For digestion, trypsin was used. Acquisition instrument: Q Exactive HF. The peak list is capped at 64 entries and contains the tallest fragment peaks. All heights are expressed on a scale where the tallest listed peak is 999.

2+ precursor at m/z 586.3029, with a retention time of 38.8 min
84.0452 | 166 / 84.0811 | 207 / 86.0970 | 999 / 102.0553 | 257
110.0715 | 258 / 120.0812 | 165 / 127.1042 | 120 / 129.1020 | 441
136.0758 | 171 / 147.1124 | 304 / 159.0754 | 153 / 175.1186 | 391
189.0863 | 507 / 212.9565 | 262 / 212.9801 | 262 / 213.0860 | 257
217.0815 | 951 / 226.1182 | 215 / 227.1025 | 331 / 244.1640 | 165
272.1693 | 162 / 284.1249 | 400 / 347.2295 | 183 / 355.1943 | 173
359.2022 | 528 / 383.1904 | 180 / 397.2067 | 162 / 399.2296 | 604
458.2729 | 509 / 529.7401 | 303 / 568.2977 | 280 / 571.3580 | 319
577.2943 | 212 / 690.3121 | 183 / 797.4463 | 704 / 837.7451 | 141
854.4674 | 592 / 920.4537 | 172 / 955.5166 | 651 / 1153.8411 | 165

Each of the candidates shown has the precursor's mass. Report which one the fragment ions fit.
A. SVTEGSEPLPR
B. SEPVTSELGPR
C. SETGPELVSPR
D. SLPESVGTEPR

C

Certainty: very strong, 99%
What each peak is: immonium L/I 86.0970 | b2 217.0815 | y7 797.4463 | y9 955.5166 | y7 2+ 399.2296 | y8 854.4674 | y3 359.2022 | y4 458.2729 | a2 189.0863 | internal-GPE 284.1249 | y1 175.1186 | internal-PE 227.1025 | y5 571.3580 | immonium E 102.0553 | precursor-H2O 2+ 577.2943 | immonium E-H2O 84.0452 | y2 272.1693 | internal-GPEL 397.2067 | internal-TG 159.0754